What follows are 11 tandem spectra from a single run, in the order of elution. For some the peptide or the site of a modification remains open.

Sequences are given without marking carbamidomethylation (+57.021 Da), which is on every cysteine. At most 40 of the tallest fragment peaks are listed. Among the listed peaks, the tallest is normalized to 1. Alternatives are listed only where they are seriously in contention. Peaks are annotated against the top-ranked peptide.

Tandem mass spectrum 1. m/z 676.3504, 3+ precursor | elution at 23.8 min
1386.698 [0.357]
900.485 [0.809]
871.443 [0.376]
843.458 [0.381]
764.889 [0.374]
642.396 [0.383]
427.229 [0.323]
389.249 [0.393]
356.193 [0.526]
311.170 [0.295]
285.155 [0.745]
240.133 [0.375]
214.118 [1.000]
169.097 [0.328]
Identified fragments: y2 at 389.249 | y5 at 642.396 | y7 at 843.458 | y8 at 900.485 | y12 at 1386.698 | y14(2+) at 764.889 | y17(2+) at 871.443 | b3 at 214.118 | b4 at 285.155 | b5 at 356.193 | b6 at 427.229
Candidate: AAAAAAAAATEQQGSNGPVK(+114.04)K with an M+1 precursor
Probability correct: 0.95
Other possibilities: none
Modifications: a diglycine remnant of ubiquitin on K20
Formula: C83H140N28O31
Species: Mus musculus
Precursor neutral mass: 2026.029 Da (M+1 peak)
Order not shown by the fragments: T10-Q13, S15-N16, G17-V19, K20-K21

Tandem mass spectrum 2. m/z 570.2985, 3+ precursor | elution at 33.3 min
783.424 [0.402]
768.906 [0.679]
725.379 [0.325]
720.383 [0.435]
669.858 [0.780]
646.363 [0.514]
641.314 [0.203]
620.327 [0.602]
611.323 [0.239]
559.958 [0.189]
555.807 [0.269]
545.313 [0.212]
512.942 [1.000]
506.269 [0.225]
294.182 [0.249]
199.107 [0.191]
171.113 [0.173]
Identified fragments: y4 at 545.313 | y5 at 646.363 | y6 at 783.424 | y8(2+) at 506.269 | y9(2+) at 555.807 | y10(2+) at 620.327 | y11(2+) at 669.858 | y12(2+) at 720.383 | y13(2+) at 768.906 | y13(3+) at 512.942 | y10-H2O(2+) at 611.323 | internal PT-CO at 171.113 | internal PT at 199.107 | internal PTVEVD at 641.314
Candidate: GNPTVEVDLHTAK(+114.04)GR with an M+1 precursor
Probability correct: 0.99
Other possibilities: none
Modifications: a diglycine remnant of ubiquitin on K13
Formula: C71H118N24O25
Species: Mus musculus
Precursor neutral mass: 1707.874 Da (M+1 peak)
Order not shown by the fragments: G1-N2, D8-L9, A12-R15

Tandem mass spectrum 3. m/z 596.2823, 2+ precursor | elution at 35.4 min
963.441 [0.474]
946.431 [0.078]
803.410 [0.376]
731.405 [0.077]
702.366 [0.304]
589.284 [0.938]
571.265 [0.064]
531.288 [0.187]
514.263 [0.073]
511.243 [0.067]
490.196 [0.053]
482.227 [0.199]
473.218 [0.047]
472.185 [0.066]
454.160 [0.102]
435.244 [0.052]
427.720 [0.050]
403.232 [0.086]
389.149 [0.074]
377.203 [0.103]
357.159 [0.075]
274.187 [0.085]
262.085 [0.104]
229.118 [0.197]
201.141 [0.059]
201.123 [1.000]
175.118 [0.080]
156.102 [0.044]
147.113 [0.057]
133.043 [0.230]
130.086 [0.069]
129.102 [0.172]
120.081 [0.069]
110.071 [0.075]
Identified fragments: y1 at 147.113 | y3 at 377.203 | y5 at 589.284 | y6 at 702.366 | y7 at 803.410 | y8 at 963.441 | y8(2+) at 482.227 | b2 at 229.118 | b3 at 389.149 | b4 at 490.196 | y1-H2O at 129.102 | y1-NH3 at 130.086 | y5-H2O at 571.265 | y8-H2O(2+) at 473.218 | b4-H2O at 472.185 | a2 at 201.123 | internal CT at 262.085 | C(cam) immonium at 133.043
Candidate: DICTLPDTEK
Probability correct: 0.99
Other possibilities: none
Modifications: only the fixed ones
Formula: C49H82N12O20S
Precursor error: +1.0 ppm
Species: Bos taurus
Precursor neutral mass: 1190.550 Da
Peptide ends: one end was not made by the enzyme
Order not shown by the fragments: D1-I2, P6-D7, T8-E9

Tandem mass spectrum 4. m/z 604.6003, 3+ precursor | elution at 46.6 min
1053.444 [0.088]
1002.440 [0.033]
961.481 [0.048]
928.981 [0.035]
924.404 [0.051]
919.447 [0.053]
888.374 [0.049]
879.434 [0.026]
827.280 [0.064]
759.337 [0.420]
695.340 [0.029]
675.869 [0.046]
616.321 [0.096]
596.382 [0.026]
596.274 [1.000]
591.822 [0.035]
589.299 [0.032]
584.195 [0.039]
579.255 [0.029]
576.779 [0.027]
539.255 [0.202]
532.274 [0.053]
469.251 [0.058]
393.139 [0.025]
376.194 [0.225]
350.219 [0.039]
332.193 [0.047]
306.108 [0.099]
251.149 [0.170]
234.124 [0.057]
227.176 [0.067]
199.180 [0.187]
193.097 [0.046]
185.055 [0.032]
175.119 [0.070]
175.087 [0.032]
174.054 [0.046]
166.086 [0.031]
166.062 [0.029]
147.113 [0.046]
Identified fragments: y1 at 175.119 | y3 at 376.194 | y4 at 539.255 | y5 at 596.274 | y6 at 759.337 | y7 at 888.374 | y8 at 1002.440 | b2 at 227.176 | b4 at 532.274 | b5 at 695.340 | b7 at 924.404 | b8 at 1053.444 | y5-NH3 at 579.255 | a2 at 199.180 | internal SW(+31.99) at 306.108 | internal YDN at 393.139 | internal SW(+31.99)YD at 584.195
Candidate: LISW(+31.99)YDNEYGYSNR
Probability correct: 0.85
Other possibilities: none
Modifications: dioxidation on W4
Formula: C81H110N20O28
Precursor error: -0.4 ppm
Precursor neutral mass: 1810.779 Da
Order not shown by the fragments: S3-W4, S12-N13

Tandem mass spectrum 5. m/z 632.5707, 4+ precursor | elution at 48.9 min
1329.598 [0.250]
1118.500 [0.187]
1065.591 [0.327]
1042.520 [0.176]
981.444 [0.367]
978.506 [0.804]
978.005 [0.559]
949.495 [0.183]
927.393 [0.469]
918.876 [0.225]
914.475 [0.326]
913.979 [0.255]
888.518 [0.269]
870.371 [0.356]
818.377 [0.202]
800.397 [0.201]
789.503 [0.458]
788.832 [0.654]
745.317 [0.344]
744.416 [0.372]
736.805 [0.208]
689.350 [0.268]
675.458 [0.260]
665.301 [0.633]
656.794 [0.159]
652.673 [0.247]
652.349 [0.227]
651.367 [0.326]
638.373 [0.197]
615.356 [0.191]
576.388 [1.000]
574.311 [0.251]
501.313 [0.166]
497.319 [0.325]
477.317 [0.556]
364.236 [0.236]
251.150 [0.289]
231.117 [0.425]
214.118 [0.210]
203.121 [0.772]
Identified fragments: y5 at 501.313 | y6 at 638.373 | y8 at 888.518 | y11(2+) at 651.367 | y13(2+) at 744.416 | y17(2+) at 913.979 | y18(2+) at 949.495 | y19(2+) at 978.005 | y20(2+) at 1042.520 | b2 at 231.117 | a2 at 203.121 | internal IHL at 364.236 | y17(2+) 13C at 914.475 | y19(2+) 13C at 978.506
Candidate: MVVNEGAD(-18.01)GGQSVYHIHLHVLGGR
Probability correct: 0.35
Other possibilities: none
Precursor neutral mass: 2526.254 Da

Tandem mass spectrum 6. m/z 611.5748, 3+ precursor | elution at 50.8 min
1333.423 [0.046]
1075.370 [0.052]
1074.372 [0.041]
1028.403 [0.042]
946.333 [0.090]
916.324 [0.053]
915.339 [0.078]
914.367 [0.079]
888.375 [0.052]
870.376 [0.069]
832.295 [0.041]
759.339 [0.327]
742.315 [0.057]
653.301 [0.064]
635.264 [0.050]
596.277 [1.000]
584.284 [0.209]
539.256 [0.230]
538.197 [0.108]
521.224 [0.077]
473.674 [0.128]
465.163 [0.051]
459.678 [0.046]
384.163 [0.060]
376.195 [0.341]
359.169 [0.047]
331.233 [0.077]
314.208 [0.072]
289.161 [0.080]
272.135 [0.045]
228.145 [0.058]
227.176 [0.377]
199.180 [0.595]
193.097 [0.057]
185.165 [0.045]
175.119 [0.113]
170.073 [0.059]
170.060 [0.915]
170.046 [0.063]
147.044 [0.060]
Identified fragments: y1 at 175.119 | y2 at 289.161 | y3 at 376.195 | y4 at 539.256 | y5 at 596.277 | y6 at 759.339 | y7 at 888.375 | y10 at 1333.423 | b2 at 227.176 | b3 at 314.208 | b8 at 1074.372 | y2-NH3 at 272.135 | y3-NH3 at 359.169 | y6-NH3 at 742.315 | y7-H2O at 870.376 | a2 at 199.180 | b8 13C at 1075.370
Candidate: LISWYDNEYGYSNR with an iron(III) ion in place of three protons (+52.911 Da); the site is not settled
Probability correct: 0.90
Other possibilities: none
Precursor neutral mass: 1831.703 Da

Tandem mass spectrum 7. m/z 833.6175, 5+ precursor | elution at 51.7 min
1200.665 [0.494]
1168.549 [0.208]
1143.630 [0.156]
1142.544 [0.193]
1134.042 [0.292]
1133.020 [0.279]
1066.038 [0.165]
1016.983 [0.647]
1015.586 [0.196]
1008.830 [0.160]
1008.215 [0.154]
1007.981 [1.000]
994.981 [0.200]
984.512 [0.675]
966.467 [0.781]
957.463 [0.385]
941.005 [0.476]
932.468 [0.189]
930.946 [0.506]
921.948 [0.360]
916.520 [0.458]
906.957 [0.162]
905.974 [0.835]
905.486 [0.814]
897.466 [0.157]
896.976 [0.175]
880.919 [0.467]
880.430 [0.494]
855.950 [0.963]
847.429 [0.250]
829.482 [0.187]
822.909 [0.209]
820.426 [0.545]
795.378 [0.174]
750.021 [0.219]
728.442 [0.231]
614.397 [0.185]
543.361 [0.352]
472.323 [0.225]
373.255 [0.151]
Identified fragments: y3 at 373.255 | y4 at 472.323 | y5 at 543.361 | y6 at 614.397 | y7 at 728.442 | y8 at 829.482 | y9 at 916.520 | y10 at 1015.586 | y11 at 1143.630 | y12 at 1200.665 | y16(2+) at 820.426 | y17(2+) at 855.950 | y18(2+) at 905.486 | y19(2+) at 941.005 | y20(2+) at 984.512 | y21(2+) at 1066.038 | y27(3+) at 932.468 | b14(2+) at 822.909 | b15(2+) at 880.430 | b16(2+) at 930.946 | b17(2+) at 966.467 | b18(2+) at 1016.983 | y17-NH3(2+) at 847.429 | y18-NH3(2+) at 896.976 | b16-H2O(2+) at 921.948 | b17-H2O(2+) at 957.463 | b18-H2O(2+) at 1007.981 | b20-H2O(2+) at 1133.020 | b21-H2O(2+) at 1168.549
Candidate: YGVHTLEINRANFEDTATYSAVATNSHGQVSTNAAVVVR with an M+1 precursor
Probability correct: 0.99
Other possibilities: none
Modifications: none
Formula: C179H280N54O61
Species: Mus musculus
Precursor neutral mass: 4163.051 Da (M+1 peak)
Order not shown by the fragments: Y1-N12, F13-E14, T24-H27, V37-R39

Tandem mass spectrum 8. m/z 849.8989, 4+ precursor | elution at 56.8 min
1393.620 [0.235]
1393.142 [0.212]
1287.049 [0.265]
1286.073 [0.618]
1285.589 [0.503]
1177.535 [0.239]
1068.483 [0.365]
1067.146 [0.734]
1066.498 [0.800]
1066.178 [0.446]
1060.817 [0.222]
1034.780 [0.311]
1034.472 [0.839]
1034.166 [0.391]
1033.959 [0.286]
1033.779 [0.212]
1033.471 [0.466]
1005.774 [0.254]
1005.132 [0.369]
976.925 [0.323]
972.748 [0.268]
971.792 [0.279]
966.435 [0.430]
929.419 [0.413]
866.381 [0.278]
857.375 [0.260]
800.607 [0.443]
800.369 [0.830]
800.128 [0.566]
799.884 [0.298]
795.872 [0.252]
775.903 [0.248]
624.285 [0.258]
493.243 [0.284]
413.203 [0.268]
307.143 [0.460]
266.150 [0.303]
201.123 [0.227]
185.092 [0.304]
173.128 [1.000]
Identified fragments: y2 at 307.143 | y4 at 493.243 | y5 at 624.285 | y7 at 866.381 | y9 at 1068.483 | y17(2+) at 976.925 | y18(2+) at 1033.471 | y23(2+) at 1285.589 | y23(3+) at 857.375 | b2 at 201.123 | a2 at 173.128 | internal PSVE at 413.203
Candidate: SLPSVETLGCTSVICSDKTGTLTTNQMSVCK + a sodium ion in place of a proton (+21.982 Da) (site open)
Probability correct: 0.40
Other possibilities: none
Precursor neutral mass: 3395.566 Da

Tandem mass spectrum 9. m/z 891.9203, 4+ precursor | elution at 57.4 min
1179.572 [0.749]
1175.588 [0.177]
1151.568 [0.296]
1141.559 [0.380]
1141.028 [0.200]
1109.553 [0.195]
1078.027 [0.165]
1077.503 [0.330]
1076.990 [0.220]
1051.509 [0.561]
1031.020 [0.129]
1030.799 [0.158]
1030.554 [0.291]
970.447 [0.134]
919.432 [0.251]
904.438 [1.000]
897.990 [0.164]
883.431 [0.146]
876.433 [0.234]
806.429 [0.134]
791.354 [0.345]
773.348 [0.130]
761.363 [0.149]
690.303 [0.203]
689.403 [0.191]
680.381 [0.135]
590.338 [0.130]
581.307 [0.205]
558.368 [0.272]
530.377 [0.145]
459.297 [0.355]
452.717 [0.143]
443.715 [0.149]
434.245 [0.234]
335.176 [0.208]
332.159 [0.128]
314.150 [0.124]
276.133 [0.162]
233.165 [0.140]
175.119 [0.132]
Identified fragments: b5 at 690.303 | b6 at 791.354 | b7 at 904.438 | b7(2+) at 452.717 | b8 at 1051.509 | b9 at 1179.572 | b6-H2O at 773.348 | b7-H2O(2+) at 443.715 | a9 at 1151.568 | internal PSF-H2O at 314.150 | internal PSF at 332.159
Candidate: FRCPETLFQPSFLGMESCGIHETTFNSIMK
Probability correct: 0.40
Other possibilities: none
Precursor neutral mass: 3563.652 Da

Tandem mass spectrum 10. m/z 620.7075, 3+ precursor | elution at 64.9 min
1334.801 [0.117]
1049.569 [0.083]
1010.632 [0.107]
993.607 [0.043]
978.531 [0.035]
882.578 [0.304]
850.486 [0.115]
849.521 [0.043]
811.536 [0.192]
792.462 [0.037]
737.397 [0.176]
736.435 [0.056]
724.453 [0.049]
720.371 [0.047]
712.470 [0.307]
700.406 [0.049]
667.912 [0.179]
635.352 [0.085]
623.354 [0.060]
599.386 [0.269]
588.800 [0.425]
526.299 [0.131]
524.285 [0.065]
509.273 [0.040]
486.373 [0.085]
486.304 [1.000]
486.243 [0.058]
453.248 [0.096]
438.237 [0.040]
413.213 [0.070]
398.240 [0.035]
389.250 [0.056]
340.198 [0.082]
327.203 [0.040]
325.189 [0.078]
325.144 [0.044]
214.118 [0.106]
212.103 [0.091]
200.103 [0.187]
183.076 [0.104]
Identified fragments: y2 at 389.250 | y3 at 486.304 | y4 at 599.386 | y5 at 712.470 | y6 at 811.536 | y7 at 882.578 | y8 at 1010.632 | y11 at 1334.801 | y11(2+) at 667.912 | y12(2+) at 724.453 | b2 at 200.103 | b5 at 413.213 | b6 at 526.299 | b7 at 623.354 | b8 at 737.397 | b9 at 850.486 | b10 at 978.531 | b11 at 1049.569 | y8-NH3 at 993.607 | b2-NH3 at 183.076 | b6-NH3 at 509.273 | b8-NH3 at 720.371 | internal PN at 212.103 | internal GGV at 214.118 | internal LPN at 325.189 | internal GGVL at 327.203 | internal PK(+114.04) at 340.198 | internal PNIQ at 453.248 | internal PNIQA at 524.285
Candidate: AQGGVLPNIQAVLLPK(+114.04)K
Probability correct: 0.99
Other possibilities: none
Modifications: a diglycine remnant of ubiquitin on K16
Formula: C84H146N24O23
Precursor error: +0.8 ppm
Precursor neutral mass: 1859.101 Da
Peptide ends: one end was not made by the enzyme
Order not shown by the fragments: A1-Q2, G3-V5, K16-K17

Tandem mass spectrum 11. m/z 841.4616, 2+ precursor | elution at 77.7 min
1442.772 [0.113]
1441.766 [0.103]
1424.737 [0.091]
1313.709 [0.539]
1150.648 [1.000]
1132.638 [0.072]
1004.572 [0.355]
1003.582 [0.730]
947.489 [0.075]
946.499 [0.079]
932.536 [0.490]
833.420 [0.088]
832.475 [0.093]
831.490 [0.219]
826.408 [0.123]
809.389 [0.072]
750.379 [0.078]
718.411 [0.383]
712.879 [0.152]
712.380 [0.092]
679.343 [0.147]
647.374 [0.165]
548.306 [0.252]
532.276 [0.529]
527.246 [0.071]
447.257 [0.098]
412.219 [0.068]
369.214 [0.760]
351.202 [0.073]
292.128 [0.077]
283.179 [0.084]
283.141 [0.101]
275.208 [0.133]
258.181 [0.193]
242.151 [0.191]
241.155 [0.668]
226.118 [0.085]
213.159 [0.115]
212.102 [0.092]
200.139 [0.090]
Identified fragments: y2 at 275.208 | y4 at 447.257 | y5 at 548.306 | y6 at 647.374 | y7 at 718.411 | y8 at 831.490 | y9 at 932.536 | y10 at 1003.582 | y11 at 1150.648 | y12 at 1313.709 | y13 at 1441.766 | b2 at 241.155 | b3 at 369.214 | b4 at 532.276 | b5 at 679.343 | b6 at 750.379 | y2-NH3 at 258.181 | y11-H2O at 1132.638 | y13-NH3 at 1424.737 | y13-H2O(2+) at 712.380 | y13-NH3(2+) at 712.879 | b3-H2O at 351.202 | b7-H2O at 833.420 | b8-H2O at 946.499 | b8-NH3 at 947.489 | a2 at 213.159 | internal IQ at 242.151 | internal QY at 292.128 | y13 13C at 1442.772
Candidate: (+27.99)-VIQYFATIAVTGDKK
Probability correct: 0.90
Other possibilities: none
Modifications: formylation on the N-terminus
Formula: C78H124N18O23
Precursor error: -0.0 ppm
Precursor neutral mass: 1680.909 Da
Order not shown by the fragments: V1-I2, G12-D13

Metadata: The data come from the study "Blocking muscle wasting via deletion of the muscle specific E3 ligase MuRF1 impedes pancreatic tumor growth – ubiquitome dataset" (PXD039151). The origin of the sample is Mus musculus. Sample conditions: material: tibialis anterior muscle (pooled); extract: diGly (K-ε-GG) ubiquitin remnant peptide enrichment. Digestion enzyme: trypsin. Instrument used: Orbitrap Fusion Lumos. Fragmentation used: HCD.